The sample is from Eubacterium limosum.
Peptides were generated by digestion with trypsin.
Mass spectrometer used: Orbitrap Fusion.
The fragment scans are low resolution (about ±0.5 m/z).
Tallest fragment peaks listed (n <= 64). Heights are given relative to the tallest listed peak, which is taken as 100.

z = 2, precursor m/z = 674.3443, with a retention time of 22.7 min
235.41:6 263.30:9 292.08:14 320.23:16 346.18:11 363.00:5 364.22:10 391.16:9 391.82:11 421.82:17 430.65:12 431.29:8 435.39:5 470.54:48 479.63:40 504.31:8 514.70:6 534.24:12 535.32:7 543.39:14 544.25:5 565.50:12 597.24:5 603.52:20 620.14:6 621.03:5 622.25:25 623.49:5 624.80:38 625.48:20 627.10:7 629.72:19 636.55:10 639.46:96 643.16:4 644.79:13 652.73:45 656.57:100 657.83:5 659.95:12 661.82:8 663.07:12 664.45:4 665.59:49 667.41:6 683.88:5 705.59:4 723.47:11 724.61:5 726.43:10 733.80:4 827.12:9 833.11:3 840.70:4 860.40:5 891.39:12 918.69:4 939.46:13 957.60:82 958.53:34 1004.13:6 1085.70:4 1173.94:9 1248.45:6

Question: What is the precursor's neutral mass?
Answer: 1346.674 Da, from (m/z − 1.00728) × 2.

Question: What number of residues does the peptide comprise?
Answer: It has 12 residues.

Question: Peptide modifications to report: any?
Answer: No.

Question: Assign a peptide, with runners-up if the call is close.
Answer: VYGAPHTGYINR - confident

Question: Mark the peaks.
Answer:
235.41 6 a(2)
263.30 9 b(2)
292.08 14 a(3)
320.23 16 b(3)
346.18 11 ?
363.00 5 ?
364.22 10 ?
391.16 9 b(4)
391.82 11 ?
421.82 17 y(7)-H2O++
430.65 12 ?
431.29 8 ?
435.39 5 ?
470.54 48 y(8)-H2O++ or b(5)-H2O
479.63 40 y(8)++
504.31 8 ?
514.70 6 ?
534.24 12 ?
535.32 7 ?
543.39 14 y(10)++
544.25 5 ?
565.50 12 y(4)
597.24 5 ?
603.52 20 ?
620.14 6 ?
621.03 5 ?
622.25 25 y(5)
623.49 5 ?
624.80 38 y(11)++
625.48 20 b(6)
627.10 7 ?
629.72 19 ?
636.55 10 ?
639.46 96 ?
643.16 4 ?
644.79 13 ?
652.73 45 ?
656.57 100 ?
657.83 5 ?
659.95 12 ?
661.82 8 ?
663.07 12 ?
664.45 4 ?
665.59 49 prec-H2O++
667.41 6 ?
683.88 5 ?
705.59 4 y(6)-H2O
723.47 11 y(6)
724.61 5 y(6) iso1
726.43 10 b(7)
733.80 4 ?
827.12 9 ?
833.11 3 ?
840.70 4 ?
860.40 5 y(7)
891.39 12 ?
918.69 4 ?
939.46 13 ?
957.60 82 y(8)
958.53 34 y(8) iso1
1004.13 6 ?
1085.70 4 y(10)
1173.94 9 ?
1248.45 6 ?

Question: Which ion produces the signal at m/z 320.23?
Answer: The annotation at m/z 320.23 is b(3), which stands for the first 3 residues (VYG), charge 1+.

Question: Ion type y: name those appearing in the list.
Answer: y4, y5, y6, y7, y8, y10 and y11.

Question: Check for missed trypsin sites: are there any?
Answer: Missed cleavages: none.